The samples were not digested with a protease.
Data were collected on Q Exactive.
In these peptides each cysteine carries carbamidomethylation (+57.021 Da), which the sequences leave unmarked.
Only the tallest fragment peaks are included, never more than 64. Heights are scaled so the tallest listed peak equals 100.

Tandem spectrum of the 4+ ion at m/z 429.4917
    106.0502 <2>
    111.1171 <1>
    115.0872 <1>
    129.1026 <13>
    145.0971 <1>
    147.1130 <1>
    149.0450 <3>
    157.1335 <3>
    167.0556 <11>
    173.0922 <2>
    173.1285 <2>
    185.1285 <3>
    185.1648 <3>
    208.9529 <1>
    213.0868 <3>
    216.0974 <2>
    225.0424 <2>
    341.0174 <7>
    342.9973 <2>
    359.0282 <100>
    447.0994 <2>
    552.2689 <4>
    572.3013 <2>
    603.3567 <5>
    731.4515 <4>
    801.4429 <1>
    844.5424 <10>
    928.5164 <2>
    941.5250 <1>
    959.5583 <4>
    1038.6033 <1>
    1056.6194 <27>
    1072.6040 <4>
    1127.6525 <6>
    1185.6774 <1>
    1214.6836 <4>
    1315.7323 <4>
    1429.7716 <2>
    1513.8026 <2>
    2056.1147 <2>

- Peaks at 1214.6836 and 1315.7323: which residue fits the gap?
  The separation is 101.0487, consistent with threonine (T) at residue mass 101.0477.

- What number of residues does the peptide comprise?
  It has 16 residues.

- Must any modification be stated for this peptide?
  No modification to report.

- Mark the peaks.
  147.11 -> y1 +K, 603.36 -> y5, 731.45 -> y6 +K, 844.54 -> y7 +L, 959.56 -> y8 +D, 1056.62 -> y9 +P, 1127.65 -> y10 +A, 1214.68 -> y11 +S, 1315.73 -> y12 +T, 1429.77 -> y13 +N, 185.13 -> b2 +LA, 129.10 -> y1-H2O, 1038.60 -> y9-H2O, 1513.80 -> y14-NH3, 157.13 -> a2

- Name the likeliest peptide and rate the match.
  {"LATNTSAPDLKNVRSK": "99%"}